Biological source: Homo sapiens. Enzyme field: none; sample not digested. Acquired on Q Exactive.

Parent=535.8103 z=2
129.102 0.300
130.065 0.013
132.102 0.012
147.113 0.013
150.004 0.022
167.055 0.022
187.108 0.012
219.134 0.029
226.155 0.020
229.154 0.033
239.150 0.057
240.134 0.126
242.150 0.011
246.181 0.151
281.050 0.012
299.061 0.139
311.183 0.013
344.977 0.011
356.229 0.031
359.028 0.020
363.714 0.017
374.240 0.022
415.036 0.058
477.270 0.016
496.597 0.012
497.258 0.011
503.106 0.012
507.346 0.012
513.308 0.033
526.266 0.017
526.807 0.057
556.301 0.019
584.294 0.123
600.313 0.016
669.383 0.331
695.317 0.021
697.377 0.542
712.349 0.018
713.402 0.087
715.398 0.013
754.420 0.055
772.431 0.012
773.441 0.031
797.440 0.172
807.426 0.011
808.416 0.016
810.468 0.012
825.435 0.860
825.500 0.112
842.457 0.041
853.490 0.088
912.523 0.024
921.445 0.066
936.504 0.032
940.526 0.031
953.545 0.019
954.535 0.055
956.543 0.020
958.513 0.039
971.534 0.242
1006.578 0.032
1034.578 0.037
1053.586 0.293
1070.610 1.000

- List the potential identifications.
  GPRSWIQKV
Confidence: high, 99%

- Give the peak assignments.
  1070.610 [prec], 825.435 [b7], 697.377 [b6], 669.383 [a6], 797.440 [a7], 246.181 [y2], 584.294 [b5], 526.807 [prec-H2O++], 229.154 [y2-NH3], 936.504 [b8-NH3], 356.229 [y3-H2O], 374.240 [y3], 556.301 [a5], 477.270 [b8++], 808.416 [b7-NH3], 311.183 [b3], 807.426 [b7-H2O]